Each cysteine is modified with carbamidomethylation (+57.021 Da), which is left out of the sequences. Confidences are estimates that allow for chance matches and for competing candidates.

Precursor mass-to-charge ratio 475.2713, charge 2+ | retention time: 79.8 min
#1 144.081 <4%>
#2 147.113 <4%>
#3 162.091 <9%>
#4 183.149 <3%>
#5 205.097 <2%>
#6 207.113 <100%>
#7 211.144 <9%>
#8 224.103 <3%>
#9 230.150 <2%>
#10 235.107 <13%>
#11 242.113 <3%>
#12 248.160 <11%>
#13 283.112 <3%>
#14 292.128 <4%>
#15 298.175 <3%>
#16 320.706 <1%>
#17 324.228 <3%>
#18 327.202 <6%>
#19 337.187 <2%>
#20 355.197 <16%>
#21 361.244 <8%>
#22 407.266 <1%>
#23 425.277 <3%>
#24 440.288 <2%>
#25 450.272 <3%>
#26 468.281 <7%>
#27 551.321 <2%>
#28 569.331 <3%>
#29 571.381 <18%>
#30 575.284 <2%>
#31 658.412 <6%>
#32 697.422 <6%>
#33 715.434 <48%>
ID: SFGSPLITK
Reliability: 0.99
Elemental formula: C44H72N10O13; Monoisotopic mass: 948.5280 Da; Intensity explained: 86%; Bonds covered: 6 of 8; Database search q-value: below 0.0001
Marked peaks: y_1 +K at 147.113; y_2 +T at 248.160; y_3 +I at 361.244; y_5 +PL at 571.381; y_6 +S at 658.412; y_7 +G at 715.434; b_2 +SF at 235.107; b_3 +G at 292.128; y_2-H2O at 230.150; y_6-H2O++ at 320.706; y_7-H2O at 697.422; a_2 at 207.113; internal-PL-CO at 183.149; internal-FG at 205.097; internal-PL at 211.144; internal-GSP-H2O at 224.103; internal-GSP at 242.113; internal-SPL at 298.175; internal-PLI at 324.228; internal-GSPL at 355.197; internal-PLIT at 425.277

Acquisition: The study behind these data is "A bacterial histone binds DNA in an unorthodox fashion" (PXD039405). Sample details: organism: Bdellovibrio bacteriovorus; material: cells; extract: whole cell extract; method: Q Exactive, HCD, 120 min gradient. Proteolytic enzyme: trypsin. Dissociation method: HCD.